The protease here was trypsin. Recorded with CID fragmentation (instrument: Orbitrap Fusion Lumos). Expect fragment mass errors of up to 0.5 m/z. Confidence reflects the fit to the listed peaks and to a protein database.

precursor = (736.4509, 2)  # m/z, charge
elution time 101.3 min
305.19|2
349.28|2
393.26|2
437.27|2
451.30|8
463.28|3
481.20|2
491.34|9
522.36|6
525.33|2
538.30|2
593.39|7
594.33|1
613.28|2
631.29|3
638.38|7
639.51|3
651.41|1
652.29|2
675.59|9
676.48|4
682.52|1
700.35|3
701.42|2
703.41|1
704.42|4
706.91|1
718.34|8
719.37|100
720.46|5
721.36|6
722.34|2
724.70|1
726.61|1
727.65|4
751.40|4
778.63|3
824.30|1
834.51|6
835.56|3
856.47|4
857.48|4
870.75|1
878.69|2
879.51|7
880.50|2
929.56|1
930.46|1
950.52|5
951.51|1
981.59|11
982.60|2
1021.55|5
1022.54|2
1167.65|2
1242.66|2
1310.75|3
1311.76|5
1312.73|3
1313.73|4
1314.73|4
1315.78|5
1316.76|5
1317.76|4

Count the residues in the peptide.
Residues: 7.

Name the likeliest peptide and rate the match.
[+304.2071]-WFLQAAK[+304.2071]
ID confidence: 0.99
Not ruled out: n/a

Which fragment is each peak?
981.59: y6
491.34: b1 or y6 2+
451.30: y1
638.38: b2
593.39: y3
879.51: b4
522.36: y2
834.51: y5
721.36: y4
1021.55: b6
950.52: b5
751.40: b3
704.42: y4-NH3
639.51: b2 isotope
463.28: a1
835.56: y5 isotope
880.50: b4 isotope
982.60: y6 isotope
722.34: y4 isotope
1022.54: b6 isotope
594.33: y3 isotope
951.51: b5 isotope

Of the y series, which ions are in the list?
y1, y2, y3, y4, y5 and y6.

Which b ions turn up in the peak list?
b2, b3, b4, b5 and b6.

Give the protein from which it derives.
Glucose-6-phosphate isomerase (Gpi, Q6P6V0), residues 228 to 234.

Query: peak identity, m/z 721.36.
The peak at m/z 721.36 is assigned to y4, which represents the last 4 residues (QAAK), charge 1+.